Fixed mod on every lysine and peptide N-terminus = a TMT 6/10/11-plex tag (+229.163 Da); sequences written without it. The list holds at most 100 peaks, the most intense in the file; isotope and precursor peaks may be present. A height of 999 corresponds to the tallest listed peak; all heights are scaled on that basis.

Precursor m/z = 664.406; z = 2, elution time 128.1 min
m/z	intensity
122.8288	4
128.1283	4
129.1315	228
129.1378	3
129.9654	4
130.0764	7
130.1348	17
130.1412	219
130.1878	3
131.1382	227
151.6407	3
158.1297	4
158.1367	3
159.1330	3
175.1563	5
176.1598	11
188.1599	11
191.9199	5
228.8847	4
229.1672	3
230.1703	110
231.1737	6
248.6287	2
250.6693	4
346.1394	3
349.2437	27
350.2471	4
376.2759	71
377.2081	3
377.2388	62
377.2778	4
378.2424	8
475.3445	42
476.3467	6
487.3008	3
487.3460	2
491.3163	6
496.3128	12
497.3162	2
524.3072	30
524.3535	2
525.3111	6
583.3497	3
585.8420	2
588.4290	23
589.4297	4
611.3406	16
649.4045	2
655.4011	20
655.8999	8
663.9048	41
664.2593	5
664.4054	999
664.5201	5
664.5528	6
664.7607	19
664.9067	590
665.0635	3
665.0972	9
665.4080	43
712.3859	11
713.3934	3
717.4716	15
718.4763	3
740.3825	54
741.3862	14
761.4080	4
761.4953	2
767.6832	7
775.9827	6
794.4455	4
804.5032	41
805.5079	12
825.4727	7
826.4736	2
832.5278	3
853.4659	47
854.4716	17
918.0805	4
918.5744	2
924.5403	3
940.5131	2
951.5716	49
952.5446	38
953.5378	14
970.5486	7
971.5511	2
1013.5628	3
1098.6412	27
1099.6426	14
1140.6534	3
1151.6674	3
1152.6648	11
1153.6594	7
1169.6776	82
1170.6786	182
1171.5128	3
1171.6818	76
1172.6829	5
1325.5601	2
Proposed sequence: FFSEIVK (prob. 0.99)
Formula: C59[13C]8H104N10[15N]2O15
Theoretical neutral mass: 1326.7953 Da
Share of listed intensity explained: 65%
Cleavages seen: 6 of 6
Observed mass: 1326.797 Da
Matched peaks:
tag reporter 128.1283
tag reporter 129.1315
tag reporter 129.1378
tag reporter 130.1348
tag reporter 130.1412
tag reporter 131.1382
intact tag 230.1703
intact tag 13C 231.1737
a1 349.2437
a1 13C 350.2471
y1 376.2759
b1 377.2388
y1 13C 377.2778
b1 13C 378.2424
y2 475.3445
y2 13C 476.3467
a2 496.3128
a2 13C 497.3162
b2 524.3072
b2 13C 525.3111
a3 583.3497
y3 588.4290
y3 13C 589.4297
b3 611.3406
p-18(2+) 655.4011
p-18(2+) 13C 655.8999
p(2+) 664.4054
a4 712.3859
a4 13C 713.3934
y4 717.4716
y4 13C 718.4763
b4 740.3825
b4 13C 741.3862
y5 804.5032
y5 13C 805.5079
a5 825.4727
a5 13C 826.4736
b5 853.4659
b5 13C 854.4716
y6 951.5716

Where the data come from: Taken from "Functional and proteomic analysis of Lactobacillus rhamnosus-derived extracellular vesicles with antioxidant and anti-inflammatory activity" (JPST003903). The sample was prepared from Lacticaseibacillus rhamnosus. Digestion protease: trypsin. Fragment ions were generated by HCD.